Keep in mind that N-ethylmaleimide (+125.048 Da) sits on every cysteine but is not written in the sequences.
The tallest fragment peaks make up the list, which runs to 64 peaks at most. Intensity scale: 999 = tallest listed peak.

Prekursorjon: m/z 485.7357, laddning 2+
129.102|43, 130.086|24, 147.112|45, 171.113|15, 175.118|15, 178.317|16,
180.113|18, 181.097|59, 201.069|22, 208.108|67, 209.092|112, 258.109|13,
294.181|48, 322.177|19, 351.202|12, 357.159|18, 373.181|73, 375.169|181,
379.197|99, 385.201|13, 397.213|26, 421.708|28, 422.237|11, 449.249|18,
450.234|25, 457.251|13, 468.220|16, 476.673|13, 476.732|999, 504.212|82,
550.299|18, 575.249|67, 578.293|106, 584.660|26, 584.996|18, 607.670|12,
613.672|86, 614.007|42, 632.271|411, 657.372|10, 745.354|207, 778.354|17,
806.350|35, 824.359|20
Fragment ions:
y1 +K	147.112
y2 +C	375.169
y3 +E	504.212
y4 +A	575.249
y5 +G	632.271
y6 +L	745.354
y6^2	373.181
y7^2 +P	421.708
b7	824.359
y1-H2O	129.102
y1-NH3	130.086
y2-H2O	357.159
b2-H2O	208.108
b2-NH3	209.092
b3-NH3	322.177
b4-NH3	379.197
b5-H2O	449.249
b5-NH3	450.234
b6-H2O	578.293
b7-H2O	806.350
p-H2O^2	476.732
internal LG	171.113
internal GAE	258.109
Best match: QPLGAECK
Reliability: 99%
Modifications: only the fixed ones
Elemental formula: C41H67N11O14S
Theoretical neutral mass: 969.4590 Da
Error: -2.2 ppm
Intensity explained: 84%
Bonds covered: 7 of 7
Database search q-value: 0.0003
Observed mass: 969.457 Da
Residues the ladder does not order: none

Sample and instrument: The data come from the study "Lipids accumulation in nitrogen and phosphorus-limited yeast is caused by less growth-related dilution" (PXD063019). Species listed for the study: Yarrowia lipolytica and Rhodotorula toruloides. The sample: strain: IFO0880; material: cells; method: label-free data-dependent acquisition, Orbitrap Fusion Lumos. The protease here was trypsin. The method of fragmentation was HCD.